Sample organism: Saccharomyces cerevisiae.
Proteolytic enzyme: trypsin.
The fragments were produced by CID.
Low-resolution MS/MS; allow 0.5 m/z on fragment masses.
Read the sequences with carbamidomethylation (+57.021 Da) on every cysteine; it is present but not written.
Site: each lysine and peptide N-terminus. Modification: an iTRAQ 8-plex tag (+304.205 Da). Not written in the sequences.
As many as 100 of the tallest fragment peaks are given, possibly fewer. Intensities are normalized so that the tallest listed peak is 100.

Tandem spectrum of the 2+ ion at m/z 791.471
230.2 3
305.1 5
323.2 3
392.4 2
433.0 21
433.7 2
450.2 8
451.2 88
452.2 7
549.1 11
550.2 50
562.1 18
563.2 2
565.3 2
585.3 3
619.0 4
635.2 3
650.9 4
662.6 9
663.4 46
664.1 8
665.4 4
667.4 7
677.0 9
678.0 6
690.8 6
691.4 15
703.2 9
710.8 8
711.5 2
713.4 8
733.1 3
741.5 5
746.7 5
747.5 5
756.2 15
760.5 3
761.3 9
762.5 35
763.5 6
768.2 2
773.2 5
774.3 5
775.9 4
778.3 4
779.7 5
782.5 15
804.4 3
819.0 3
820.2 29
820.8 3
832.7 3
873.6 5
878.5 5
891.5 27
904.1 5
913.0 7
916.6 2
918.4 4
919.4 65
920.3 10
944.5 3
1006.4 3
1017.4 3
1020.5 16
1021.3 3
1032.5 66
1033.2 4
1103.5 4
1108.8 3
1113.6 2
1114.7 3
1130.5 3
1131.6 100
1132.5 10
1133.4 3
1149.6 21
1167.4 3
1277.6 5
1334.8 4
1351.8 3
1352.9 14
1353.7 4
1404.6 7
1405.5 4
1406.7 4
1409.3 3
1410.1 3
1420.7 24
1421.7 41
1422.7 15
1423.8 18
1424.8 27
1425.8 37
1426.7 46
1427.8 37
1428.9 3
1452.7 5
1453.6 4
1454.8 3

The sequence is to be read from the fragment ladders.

Precursor at m/z 791.471 and 2+, hence neutral mass 1580.927 Da.

For the y series, read from the C-terminus and start from water plus a proton (19.018):
y1 451.2: +432.2 = K(+304.21)
y2 550.2: +99.0 = V
y3 663.4: +113.2 = L/I
y4 762.5: +99.1 = V
y5 891.5: +129.0 = E
y6 1020.5: +129.0 = E
y7 1149.6: +129.1 = E
Delta (MH+ - last y): 432.3 = Q with the terminal +304.21

b series, reading in from the N-terminus, initial value a proton (1.007):
b1 433.0: +432.0 = Q with the terminal +304.21
b2 562.1: +129.1 = E
b3 691.4: +129.3 = E
b4 820.2: +128.8 = E
b5 919.4: +99.2 = V
b6 1032.5: +113.1 = L/I
b7 1131.6: +99.1 = V
Step from the final b ion to the whole peptide (MH+ - H2O): 432.3 = K(+304.21)

QEEEVLVK, calculated mass 1580.923 Da, is the peptide that was matched. The ladders do not distinguish L from I.

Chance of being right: 99%
Fragment ions: 433.0 [b1], 451.2 [y1], 452.2 [y1 isotope], 550.2 [y2], 562.1 [b2], 563.2 [b2 isotope], 663.4 [y3], 691.4 [b3], 762.5 [y4], 763.5 [y4 isotope], 782.5 [prec-H2O++], 820.2 [b4], 891.5 [y5], 919.4 [b5], 920.3 [b5 isotope], 1020.5 [y6], 1021.3 [y6 isotope], 1032.5 [b6], 1103.5 [a7], 1113.6 [b7-H2O], 1131.6 [b7], 1132.5 [b7 isotope], 1149.6 [y7]